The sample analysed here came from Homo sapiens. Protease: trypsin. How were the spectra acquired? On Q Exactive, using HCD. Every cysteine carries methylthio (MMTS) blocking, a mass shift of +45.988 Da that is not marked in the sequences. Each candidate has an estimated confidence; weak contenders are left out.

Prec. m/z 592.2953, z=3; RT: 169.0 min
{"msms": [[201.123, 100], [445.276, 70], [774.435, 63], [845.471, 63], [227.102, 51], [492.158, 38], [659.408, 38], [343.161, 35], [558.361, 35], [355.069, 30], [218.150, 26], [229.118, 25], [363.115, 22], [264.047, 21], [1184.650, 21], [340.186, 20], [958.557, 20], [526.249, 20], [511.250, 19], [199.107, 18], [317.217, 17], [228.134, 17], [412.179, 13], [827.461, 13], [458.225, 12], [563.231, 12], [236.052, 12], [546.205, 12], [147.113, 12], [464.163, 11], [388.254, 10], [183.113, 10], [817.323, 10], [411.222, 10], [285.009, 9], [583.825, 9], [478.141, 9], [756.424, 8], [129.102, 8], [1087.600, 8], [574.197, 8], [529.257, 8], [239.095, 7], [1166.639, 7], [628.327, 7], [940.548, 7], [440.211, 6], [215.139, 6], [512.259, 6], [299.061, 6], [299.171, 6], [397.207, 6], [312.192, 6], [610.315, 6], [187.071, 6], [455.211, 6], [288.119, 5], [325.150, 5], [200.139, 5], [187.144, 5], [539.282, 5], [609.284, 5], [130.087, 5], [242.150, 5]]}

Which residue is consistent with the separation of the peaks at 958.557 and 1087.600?
With a residue mass of 129.043, glutamate (E) matches the gap of 129.043.

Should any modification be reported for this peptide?
No modification to report.

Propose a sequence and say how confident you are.
1) DLNCVPEIADTLGAVAK: 0.99

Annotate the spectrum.
y1-H2O+	129.102
y1-NH3+	130.087
y1+	147.113
AD internal	187.071
TL-CO internal	187.144
PE-CO internal	199.107
y2-H2O+	200.139
a2+	201.123
TL internal	215.139
y2+	218.150
PE internal	227.102
LN internal	228.134
b2+	229.118
NC-CO internal	236.052
LGA internal	242.150
NC internal	264.047
ADT internal	288.119
GAVA internal	299.171
y3+	317.217
b3-H2O+	325.150
PEI internal	340.186
b3+	343.161
NCV internal	363.115
y4+	388.254
PEIA internal	411.222
y5+	445.276
a4+	464.163
b4+	492.158
PEIAD internal	526.249
y6+	558.361
b5-NH3+	574.197
y12-H2O++	583.825
y7+	659.408
y8-H2O+	756.424
y8+	774.435
b7+	817.323
y9-H2O+	827.461
y9+	845.471
y10-H2O+	940.548
y10+	958.557
y11+	1087.600
y12-H2O+	1166.639
y12+	1184.650